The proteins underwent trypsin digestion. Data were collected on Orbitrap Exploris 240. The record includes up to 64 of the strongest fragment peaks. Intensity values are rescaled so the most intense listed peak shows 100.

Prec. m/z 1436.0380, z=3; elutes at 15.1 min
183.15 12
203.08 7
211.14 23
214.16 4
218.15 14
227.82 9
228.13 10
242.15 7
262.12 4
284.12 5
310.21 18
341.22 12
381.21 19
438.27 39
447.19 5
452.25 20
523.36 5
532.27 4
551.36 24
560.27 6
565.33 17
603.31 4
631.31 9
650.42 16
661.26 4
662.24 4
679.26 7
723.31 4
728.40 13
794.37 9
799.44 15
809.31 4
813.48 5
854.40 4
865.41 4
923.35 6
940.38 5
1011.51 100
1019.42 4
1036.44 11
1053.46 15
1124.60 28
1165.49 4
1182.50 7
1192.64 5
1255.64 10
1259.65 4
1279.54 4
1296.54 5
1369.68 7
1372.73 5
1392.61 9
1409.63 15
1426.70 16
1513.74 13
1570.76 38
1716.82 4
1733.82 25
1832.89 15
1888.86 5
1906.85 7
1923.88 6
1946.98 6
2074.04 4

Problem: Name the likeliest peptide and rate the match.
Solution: FNNSSEFNIENIQGDTLPLVQIVYGSGNMLPDAYLAYAK (prob. 0.99)

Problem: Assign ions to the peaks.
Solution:
183.15: internal LP-28
211.14: internal LP
214.16: internal IQ-28
218.15: y2
228.13: internal NI
242.15: internal IQ
262.12: b2
284.12: internal PDA
310.21: internal PLV
341.22: internal LVQ
381.21: y3
438.27: internal PLVQ
452.25: y4
551.36: internal PLVQI
560.27: internal PDAYL
565.33: y5
631.31: internal PDAYLA
650.42: internal PLVQIV
661.26: b6-18
662.24: b6-17
679.26: b6
728.40: y6
799.44: y7
809.31: b7-17
923.35: b8-17
940.38: b8
1011.51: y9
1036.44: b9-17
1053.46: b9
1124.60: y10
1182.50: b10
1255.64: y11
1296.54: b11
1369.68: y12
1392.61: b12-17
1409.63: b12
1426.70: y13
1513.74: y14
1570.76: y15
1733.82: y16
1832.89: y17
1906.85: b17-17
1923.88: b17
2074.04: y19

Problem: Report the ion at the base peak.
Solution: You are looking at y9 at m/z 1011.51, which corresponds to the last 9 residues (PDAYLAYAK), charge 1+.

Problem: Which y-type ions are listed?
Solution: y2, y3, y4, y5, y6, y7, y9, y10, y11, y12, y13, y14, y15, y16, y17 and y19.

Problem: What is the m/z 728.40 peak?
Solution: The ion y6 gives the peak at m/z 728.40; it corresponds to the last 6 residues (YLAYAK), charge 1+.